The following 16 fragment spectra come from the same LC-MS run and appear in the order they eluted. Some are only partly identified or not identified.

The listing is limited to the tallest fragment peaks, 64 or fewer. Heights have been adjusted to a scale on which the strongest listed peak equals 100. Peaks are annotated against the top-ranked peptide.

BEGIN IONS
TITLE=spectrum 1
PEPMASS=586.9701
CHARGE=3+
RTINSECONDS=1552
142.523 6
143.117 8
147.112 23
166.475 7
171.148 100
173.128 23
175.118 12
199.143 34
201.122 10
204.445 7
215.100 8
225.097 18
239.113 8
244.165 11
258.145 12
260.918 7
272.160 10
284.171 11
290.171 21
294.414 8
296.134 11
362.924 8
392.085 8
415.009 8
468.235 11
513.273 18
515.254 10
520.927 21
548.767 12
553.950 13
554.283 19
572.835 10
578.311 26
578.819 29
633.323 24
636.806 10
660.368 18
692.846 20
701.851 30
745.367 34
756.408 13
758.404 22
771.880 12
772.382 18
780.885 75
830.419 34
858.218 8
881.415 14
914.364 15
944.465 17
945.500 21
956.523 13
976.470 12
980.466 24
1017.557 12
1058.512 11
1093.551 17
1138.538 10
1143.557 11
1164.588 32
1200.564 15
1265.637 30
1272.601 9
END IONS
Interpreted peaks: y1 at 147.112; a2 at 171.148; b2 at 199.143; int(SH) at 225.097; int(HT) at 239.113; int(VAS) at 258.145; y2-H2O at 272.160; y2 at 290.171; int(ASH) at 296.134; y13 3+ at 520.927; y14 3+ at 553.950; y14 3+ iso1 at 554.283; y10 2+ at 633.323; y11-H2O 2+ at 692.846; y11 2+ at 701.851; y12 2+ at 745.367; y13-H2O 2+ at 771.880; y13-H2O 2+ iso1 at 772.382; y13 2+ at 780.885; y14 2+ at 830.419; y7 at 980.466; y8 at 1093.551; y9 at 1164.588; y10 at 1265.637
Assignment: VVASHTAIFREEEE(me)K, 0.75; something else, 0.25

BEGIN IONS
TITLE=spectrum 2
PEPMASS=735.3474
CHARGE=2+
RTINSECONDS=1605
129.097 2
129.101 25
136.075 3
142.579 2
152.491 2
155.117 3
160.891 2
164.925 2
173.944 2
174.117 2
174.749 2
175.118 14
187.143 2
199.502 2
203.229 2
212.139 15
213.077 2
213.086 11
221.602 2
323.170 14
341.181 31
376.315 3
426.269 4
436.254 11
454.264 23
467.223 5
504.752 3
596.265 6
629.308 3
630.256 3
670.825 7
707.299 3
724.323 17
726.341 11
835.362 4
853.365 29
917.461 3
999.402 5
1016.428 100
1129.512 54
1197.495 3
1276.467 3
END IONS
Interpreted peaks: Imm-Y at 136.075; y1 at 175.118; b2 at 213.086; b3-H2O at 323.170; b3 at 341.181; a4 at 426.269; b4-H2O at 436.254; b4 at 454.264; y3 at 467.223; y4 at 596.265; y9 2+ at 629.308; y5-NH3 at 707.299; y5 at 724.323; precursor-H2O 2+ at 726.341; y6-H2O at 835.362; y6 at 853.365; y7-NH3 at 999.402; y7 at 1016.428; y8 at 1129.512
Assignment: (+26)-EGKIYEQEYER, 0.65; something else, 0.35

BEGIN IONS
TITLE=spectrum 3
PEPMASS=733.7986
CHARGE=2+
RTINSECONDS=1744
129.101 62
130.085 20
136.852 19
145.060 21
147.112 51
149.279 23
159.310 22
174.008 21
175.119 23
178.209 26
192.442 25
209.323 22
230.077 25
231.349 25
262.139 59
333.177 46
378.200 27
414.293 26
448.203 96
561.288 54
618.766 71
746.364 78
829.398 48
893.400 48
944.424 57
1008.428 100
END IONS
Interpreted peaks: y1-H2O at 129.101; y1-NH3 at 130.085; a2 at 145.060; y1 at 147.112; b3 at 230.077; y2 at 262.139; y3 at 333.177; y4 at 448.203; y5 at 561.288; y11 2+ at 618.766; y7 at 746.364; y8-CH4SO at 829.398; y8 at 893.400; y9-CH4SO at 944.424; y9 at 1008.428
Assignment: DGGPMDM(ox)GQIDADK at M+1, 0.99

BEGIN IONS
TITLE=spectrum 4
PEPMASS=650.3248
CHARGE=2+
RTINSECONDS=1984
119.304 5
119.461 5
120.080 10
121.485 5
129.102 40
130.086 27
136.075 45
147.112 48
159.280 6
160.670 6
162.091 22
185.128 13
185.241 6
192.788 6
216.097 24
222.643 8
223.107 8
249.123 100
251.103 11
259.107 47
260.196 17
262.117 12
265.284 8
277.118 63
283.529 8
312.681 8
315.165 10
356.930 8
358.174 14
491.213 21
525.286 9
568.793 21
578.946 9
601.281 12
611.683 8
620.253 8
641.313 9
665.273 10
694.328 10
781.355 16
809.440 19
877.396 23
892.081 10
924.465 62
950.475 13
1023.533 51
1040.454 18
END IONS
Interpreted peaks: y1-H2O at 129.102; y1-NH3 at 130.086; Imm-Y at 136.075; y1 at 147.112; a1 at 162.091; a2 at 249.123; b2-H2O at 259.107; y2 at 260.196; b2 at 277.118; b3-H2O at 358.174; b4 at 491.213; b5 at 620.253; precursor-H2O 2+ at 641.313; y6 at 809.440; b7 at 877.396; y7 at 924.465; y8 at 1023.533; b8 at 1040.454
Assignment: (+26)-YSVDEKEYIK, 0.45; something else, 0.55

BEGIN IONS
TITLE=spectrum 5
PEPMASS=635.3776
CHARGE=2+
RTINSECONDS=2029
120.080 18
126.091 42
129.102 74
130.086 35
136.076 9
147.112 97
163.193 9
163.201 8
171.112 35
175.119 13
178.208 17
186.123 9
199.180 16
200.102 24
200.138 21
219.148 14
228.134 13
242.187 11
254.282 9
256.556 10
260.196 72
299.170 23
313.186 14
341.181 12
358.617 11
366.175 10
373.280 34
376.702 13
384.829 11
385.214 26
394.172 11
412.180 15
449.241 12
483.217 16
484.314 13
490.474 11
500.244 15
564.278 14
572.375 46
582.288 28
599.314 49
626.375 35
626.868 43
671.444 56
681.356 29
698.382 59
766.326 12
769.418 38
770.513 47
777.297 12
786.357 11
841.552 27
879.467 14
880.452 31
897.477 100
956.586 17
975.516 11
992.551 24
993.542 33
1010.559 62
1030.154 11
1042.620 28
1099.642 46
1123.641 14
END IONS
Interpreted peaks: y1-H2O at 129.102; y1-NH3 at 130.086; y1 at 147.112; b1 at 171.112; int(AQ) at 200.102; a2 at 200.138; b2 at 228.134; y2-H2O at 242.187; y2 at 260.196; int(VAQ) at 299.170; int(AQL) at 313.186; b7-NH3 2+ at 341.181; y3 at 373.280; b8-NH3 2+ at 376.702; b8 2+ at 385.214; b4-NH3 at 412.180; b9 2+ at 449.241; b5-NH3 at 483.217; y4-NH3 at 484.314; b5 at 500.244; y5 at 572.375; b6-NH3 at 582.288; b6 at 599.314; precursor-H2O 2+ at 626.375; precursor-NH3 2+ at 626.868; y6 at 671.444; b7-NH3 at 681.356; b7 at 698.382; b8 at 769.418; y7 at 770.513; y8 at 841.552; b9-H2O at 879.467; b9-NH3 at 880.452; b9 at 897.477; b10-H2O at 992.551; b10-NH3 at 993.542; b10 at 1010.559; y10 at 1042.620; y11 at 1099.642; b11 at 1123.641
Assignment: (ac)-KGSNAVVAQLIK, 0.90

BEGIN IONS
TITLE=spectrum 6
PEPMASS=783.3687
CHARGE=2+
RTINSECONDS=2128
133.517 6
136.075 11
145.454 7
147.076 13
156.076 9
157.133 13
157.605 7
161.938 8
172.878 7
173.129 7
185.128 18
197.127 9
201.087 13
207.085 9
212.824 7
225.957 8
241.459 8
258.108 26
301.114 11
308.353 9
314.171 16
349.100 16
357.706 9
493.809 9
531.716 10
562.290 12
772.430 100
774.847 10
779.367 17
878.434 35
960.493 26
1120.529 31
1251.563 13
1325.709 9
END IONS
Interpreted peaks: a2 at 157.133; b2 at 185.128; int(AE) at 201.087; b3 at 314.171; int(MC(cam)G) at 349.100; y5 at 562.290; y7 at 772.430; y9 at 960.493; y10 at 1120.529; y11 at 1251.563
Assignment: IAEMC(cam)GMPLSAQTR at M+1, 0.90

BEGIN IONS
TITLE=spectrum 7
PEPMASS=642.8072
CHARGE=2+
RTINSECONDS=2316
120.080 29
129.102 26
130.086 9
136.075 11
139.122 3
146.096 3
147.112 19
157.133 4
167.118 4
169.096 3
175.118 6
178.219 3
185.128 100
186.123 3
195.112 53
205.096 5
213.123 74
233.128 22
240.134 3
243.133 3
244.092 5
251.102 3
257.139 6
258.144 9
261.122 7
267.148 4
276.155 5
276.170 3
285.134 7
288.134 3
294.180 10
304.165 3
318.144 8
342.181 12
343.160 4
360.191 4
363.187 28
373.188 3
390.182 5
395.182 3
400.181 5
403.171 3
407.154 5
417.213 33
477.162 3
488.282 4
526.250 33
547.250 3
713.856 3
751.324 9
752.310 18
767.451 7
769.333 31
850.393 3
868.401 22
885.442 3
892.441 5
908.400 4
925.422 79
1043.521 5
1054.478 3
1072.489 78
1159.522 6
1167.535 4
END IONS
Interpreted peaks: Imm-F at 120.080; y1-H2O at 129.102; y1-NH3 at 130.086; Imm-Y at 136.075; y1 at 147.112; a2 at 185.128; b2-H2O at 195.112; int(FG) at 205.096; b2 at 213.123; int(QD) at 244.092; int(YS) at 251.102; y2-H2O at 258.144; y2 at 276.155; int(FGV) at 304.165; b3-H2O at 342.181; int(VQD) at 343.160; b3 at 360.191; y3 at 363.187; int(GVQD) at 400.181; int(QDY) at 407.154; b4 at 417.213; y4 at 526.250; y6-H2O at 751.324; y6-NH3 at 752.310; y6 at 769.333; y7-H2O at 850.393; y7 at 868.401; y8-NH3 at 908.400; y8 at 925.422; y9-H2O at 1054.478; y9 at 1072.489; y10 at 1159.522
Assignment: (+26)-VSFGVQDYSEK, 0.80; something else, 0.20

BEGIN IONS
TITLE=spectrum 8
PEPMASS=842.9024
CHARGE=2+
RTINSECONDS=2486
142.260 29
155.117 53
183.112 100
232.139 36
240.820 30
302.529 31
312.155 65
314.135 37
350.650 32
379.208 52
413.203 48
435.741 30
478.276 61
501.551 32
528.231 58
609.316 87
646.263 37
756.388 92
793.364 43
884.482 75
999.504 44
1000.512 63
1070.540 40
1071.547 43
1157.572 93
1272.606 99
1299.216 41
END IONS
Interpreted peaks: a2 at 155.117; b2 at 183.112; y2 at 232.139; b3 at 312.155; y3 at 379.208; b4 at 413.203; y4 at 478.276; b5 at 528.231; y5 at 609.316; y6 at 756.388; y7 at 884.482; y8 at 999.504; y9 at 1070.540; y9 iso1 at 1071.547; y10 at 1157.572; y11 at 1272.606
Assignment: (+26)-VGETDSADKFMVFGR, 0.85; something else, 0.15

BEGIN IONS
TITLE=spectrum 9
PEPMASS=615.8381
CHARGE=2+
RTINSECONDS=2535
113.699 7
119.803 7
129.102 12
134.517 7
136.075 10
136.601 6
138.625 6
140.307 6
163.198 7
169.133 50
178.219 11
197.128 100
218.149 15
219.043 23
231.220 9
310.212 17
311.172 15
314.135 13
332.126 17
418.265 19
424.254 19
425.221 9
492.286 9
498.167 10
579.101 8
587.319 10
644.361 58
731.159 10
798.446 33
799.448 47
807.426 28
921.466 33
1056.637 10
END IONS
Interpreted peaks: y1-H2O at 129.102; Imm-Y at 136.075; a2 at 169.133; b2 at 197.128; y2 at 218.149; b3 at 310.212; int(PES) at 314.135; y4 at 418.265; b4 at 424.254; b5 at 587.319; y6 at 644.361; y7 at 807.426; y8 at 921.466
Assignment: (+26)-IGLNYPESIAK, 0.90

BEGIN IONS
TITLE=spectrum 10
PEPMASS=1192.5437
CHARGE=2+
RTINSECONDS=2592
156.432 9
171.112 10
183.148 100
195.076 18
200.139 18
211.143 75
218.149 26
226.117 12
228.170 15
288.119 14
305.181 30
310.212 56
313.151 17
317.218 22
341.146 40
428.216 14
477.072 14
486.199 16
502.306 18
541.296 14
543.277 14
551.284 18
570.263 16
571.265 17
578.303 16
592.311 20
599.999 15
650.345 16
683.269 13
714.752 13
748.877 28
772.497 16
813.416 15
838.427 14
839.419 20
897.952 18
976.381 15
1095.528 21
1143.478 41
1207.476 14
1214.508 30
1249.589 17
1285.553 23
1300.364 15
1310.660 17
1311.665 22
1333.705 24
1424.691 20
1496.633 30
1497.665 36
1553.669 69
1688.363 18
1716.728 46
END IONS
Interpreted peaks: y2-H2O at 200.139; y2 at 218.149; int(GAP) at 226.117; b3 at 288.119; y3 at 305.181; int(PIV) at 310.212; b4-H2O at 341.146; b6-H2O at 551.284; y5 at 592.311; b7-H2O at 650.345; b8-H2O at 813.416; y9 at 1143.478; y10 at 1214.508; y11 at 1285.553; y14 at 1553.669; y15 at 1716.728
Assignment: ETGAPIVYGPNAAC(cam)EFDC(pam)ISAK, 0.40; something else, 0.60

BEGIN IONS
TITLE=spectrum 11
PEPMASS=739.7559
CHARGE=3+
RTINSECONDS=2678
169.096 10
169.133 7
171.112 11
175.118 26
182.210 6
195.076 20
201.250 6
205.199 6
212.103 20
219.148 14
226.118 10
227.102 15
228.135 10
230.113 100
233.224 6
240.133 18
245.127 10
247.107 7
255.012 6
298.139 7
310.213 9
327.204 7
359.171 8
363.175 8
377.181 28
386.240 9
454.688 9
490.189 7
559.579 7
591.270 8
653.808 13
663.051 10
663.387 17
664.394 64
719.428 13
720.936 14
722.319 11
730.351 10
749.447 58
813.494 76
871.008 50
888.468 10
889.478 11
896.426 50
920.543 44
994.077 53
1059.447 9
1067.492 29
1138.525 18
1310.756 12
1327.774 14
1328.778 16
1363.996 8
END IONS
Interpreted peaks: int(GI) at 171.112; y1 at 175.118; b2-H2O at 212.103; b2 at 230.113; int(IPV) at 310.213; b3-H2O at 359.171; b3 at 377.181; b5 at 591.270; y18 3+ at 663.051; y18 3+ iso1 at 663.387; y12 2+ at 664.394; y6 at 719.428; y13 2+ at 720.936; y14 2+ at 749.447; y15 2+ at 813.494; y16 2+ at 871.008; y8-NH3 at 888.468; b8 at 889.478; y17 2+ at 920.543; y18 2+ at 994.077; y12-NH3 at 1310.756; y12 at 1327.774; y12 iso1 at 1328.778
Assignment: TQFVDKGIPVLLGEFGAIRR at M+1, 0.90

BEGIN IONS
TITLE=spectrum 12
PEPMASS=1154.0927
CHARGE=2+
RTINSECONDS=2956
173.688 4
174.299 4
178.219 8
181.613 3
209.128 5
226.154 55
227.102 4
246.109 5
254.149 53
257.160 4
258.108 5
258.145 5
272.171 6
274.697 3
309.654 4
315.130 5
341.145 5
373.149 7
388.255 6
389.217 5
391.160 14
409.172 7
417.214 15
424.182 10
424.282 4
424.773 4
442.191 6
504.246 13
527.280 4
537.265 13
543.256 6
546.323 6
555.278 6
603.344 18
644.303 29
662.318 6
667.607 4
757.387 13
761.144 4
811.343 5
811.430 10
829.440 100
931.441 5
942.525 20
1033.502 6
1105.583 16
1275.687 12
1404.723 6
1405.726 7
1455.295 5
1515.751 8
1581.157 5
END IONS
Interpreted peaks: a2 at 226.154; int(PE) at 227.102; int(SGT) at 246.109; b2 at 254.149; y2-H2O at 257.160; int(QE) at 258.108; y2-NH3 at 258.145; int(QEG) at 315.130; int(PEGG) at 341.145; y3 at 388.255; a3 at 389.217; int(YSGT) at 409.172; b3 at 417.214; int(PEGGT) at 442.191; b4 at 504.246; b5-H2O at 543.256; y5 at 546.323; int(PEGGTI) at 555.278; y6 at 603.344; b6-H2O at 644.303; b6 at 662.318; b7-H2O at 757.387; y8-H2O at 811.430; y8 at 829.440; y9 at 942.525; y10 at 1105.583; y12 at 1275.687; y13 at 1404.723; y13 iso1 at 1405.726; y14-NH3 at 1515.751
Assignment: (+26)-NIYSGTIQEGIYLPEGGTIQK, 0.90

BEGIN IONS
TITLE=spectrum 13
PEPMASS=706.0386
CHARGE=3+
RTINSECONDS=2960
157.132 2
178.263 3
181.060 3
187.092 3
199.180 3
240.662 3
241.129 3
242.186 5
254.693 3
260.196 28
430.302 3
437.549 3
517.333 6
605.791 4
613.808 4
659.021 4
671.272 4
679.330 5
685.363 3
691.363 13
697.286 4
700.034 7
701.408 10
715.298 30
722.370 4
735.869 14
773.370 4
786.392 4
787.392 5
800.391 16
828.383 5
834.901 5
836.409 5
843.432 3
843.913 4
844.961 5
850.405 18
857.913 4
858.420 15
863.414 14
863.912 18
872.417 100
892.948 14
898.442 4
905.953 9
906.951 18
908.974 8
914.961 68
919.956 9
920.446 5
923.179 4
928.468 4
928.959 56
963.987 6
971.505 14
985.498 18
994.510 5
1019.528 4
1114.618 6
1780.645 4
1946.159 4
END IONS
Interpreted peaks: y2-H2O at 242.186; y2 at 260.196; y4 at 430.302; y5 at 517.333; b10 2+ at 613.808; b11 2+ at 679.330; b6-H2O at 697.286; precursor-H2O 3+ at 700.034; y12 2+ at 701.408; b6 at 715.298; b12 2+ at 735.869; b13 2+ at 800.391; b7 at 828.383; b14-H2O 2+ at 834.901; b14 2+ at 843.913; b15-H2O 2+ at 863.414; b15-H2O 2+ iso1 at 863.912; b15 2+ at 872.417; y16 2+ at 908.974; b16-H2O 2+ at 919.956; b16-NH3 2+ at 920.446; b16 2+ at 928.959; b17 2+ at 985.498
Assignment: (ac)-TREGNDLLREMLESGIIK, 0.65; something else, 0.35

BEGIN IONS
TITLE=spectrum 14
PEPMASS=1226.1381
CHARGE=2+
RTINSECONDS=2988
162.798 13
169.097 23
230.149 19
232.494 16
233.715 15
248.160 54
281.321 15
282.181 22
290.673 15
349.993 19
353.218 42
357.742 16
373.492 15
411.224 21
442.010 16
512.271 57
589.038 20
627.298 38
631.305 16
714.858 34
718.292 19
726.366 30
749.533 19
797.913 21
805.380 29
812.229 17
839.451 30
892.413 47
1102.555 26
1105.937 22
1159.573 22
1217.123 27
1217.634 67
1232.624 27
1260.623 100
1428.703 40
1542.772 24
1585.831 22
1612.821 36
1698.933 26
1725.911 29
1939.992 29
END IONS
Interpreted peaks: none
Assignment: no confident match

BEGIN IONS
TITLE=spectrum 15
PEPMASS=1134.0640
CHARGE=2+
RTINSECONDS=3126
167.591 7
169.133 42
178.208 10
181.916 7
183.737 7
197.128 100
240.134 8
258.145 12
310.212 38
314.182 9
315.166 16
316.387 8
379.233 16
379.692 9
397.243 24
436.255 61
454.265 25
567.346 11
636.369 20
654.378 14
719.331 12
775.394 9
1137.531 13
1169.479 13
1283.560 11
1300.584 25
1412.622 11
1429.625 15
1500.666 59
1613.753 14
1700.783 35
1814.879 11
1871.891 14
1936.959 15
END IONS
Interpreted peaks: a2 at 169.133; b2 at 197.128; int(LSG-H2O) at 240.134; int(LSG) at 258.145; b3 at 310.212; y3-H2O at 314.182; y3-NH3 at 315.166; b4-H2O at 379.233; b4 at 397.243; b5-H2O at 436.255; b5 at 454.265; b6 at 567.346; b7-H2O at 636.369; b7 at 654.378; y8 at 719.331; y11 at 1137.531; y12-NH3 at 1283.560; y12 at 1300.584; y13 at 1429.625; y14 at 1500.666; y15 at 1613.753; y16 at 1700.783
Assignment: (+26)-VALSGLSIAEYFRDGAGSDQGK, 0.90

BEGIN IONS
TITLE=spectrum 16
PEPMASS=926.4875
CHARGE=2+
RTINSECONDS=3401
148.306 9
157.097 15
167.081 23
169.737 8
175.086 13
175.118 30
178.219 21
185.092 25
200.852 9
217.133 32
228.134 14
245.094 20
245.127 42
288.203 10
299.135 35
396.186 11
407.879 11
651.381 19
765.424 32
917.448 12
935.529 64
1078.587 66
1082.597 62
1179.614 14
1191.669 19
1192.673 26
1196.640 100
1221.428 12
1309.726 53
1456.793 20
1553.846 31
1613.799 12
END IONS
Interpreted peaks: a2 at 157.097; b2-H2O at 167.081; y1 at 175.118; b2 at 185.092; int(PF-CO) at 217.133; int(LN) at 228.134; int(PF) at 245.127; y2 at 288.203; b3 at 299.135; b4 at 396.186; y5 at 651.381; y6 at 765.424; b8 at 917.448; y8 at 935.529; y9 at 1082.597; y10-NH3 at 1179.614; y10 at 1196.640; y11 at 1309.726; y12 at 1456.793; y13 at 1553.846
Assignment: (ac)-AANPFLNFGINTYVIR, 0.80; something else, 0.20

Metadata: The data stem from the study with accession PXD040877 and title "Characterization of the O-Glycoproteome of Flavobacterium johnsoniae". Source species: Flavobacterium johnsoniae UW101. Sample conditions: strain: UW101; extract: SDS-PAGE gel bands, trypsin digest. Digested with trypsin. The instrument in this experiment was Orbitrap Fusion Lumos.